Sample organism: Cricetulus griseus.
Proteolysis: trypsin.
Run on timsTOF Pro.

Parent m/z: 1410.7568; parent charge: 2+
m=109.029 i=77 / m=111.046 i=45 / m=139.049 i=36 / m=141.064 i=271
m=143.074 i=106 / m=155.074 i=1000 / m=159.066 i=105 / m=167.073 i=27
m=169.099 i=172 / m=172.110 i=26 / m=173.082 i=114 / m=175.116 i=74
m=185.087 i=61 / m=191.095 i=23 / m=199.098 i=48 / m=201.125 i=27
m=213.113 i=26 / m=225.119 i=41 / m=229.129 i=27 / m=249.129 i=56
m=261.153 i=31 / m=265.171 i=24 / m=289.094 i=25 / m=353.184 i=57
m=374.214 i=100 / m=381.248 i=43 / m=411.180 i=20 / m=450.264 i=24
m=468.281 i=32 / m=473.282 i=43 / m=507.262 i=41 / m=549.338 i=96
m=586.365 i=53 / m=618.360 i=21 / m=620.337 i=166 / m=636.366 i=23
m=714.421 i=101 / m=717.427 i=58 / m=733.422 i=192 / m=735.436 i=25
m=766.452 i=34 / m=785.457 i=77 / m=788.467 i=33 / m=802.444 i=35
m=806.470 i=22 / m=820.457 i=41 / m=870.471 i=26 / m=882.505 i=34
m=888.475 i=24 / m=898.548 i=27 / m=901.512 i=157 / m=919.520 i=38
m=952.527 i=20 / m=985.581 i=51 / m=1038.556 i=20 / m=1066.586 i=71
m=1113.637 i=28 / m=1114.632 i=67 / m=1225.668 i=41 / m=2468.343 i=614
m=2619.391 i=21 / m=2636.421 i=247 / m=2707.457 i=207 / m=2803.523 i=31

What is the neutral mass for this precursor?
2819.499 Da. Working: subtract the proton mass 1.00728 from the m/z, then multiply by 2.

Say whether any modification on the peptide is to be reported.
Yes. Modification entry: acetylation on the N-terminus.

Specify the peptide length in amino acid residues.
The peptide has 28 residues.

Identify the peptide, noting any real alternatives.
- [Acetyl]-AAPAPGLISVFSSPQELGASLAQLVAQR - confident

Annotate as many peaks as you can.
175.116 y1+
353.184 b4+
374.214 y3+
381.248 int PGLI
468.281 int PGLIS
473.282 y4+
507.262 b6+
549.338 int PAPGLI
586.365 y5+
620.337 b7+
714.421 y6+
733.422 b8+
785.457 y7+
802.444 b9-H2O+
820.457 b9+
898.548 y8+
901.512 b10-H2O+
919.520 b10+
985.581 y9+
1066.586 b11+
1113.637 y11+
1225.668 y24-H2O++
2468.343 y24+
2619.391 y26-NH3+
2636.421 y26+
2707.457 y27+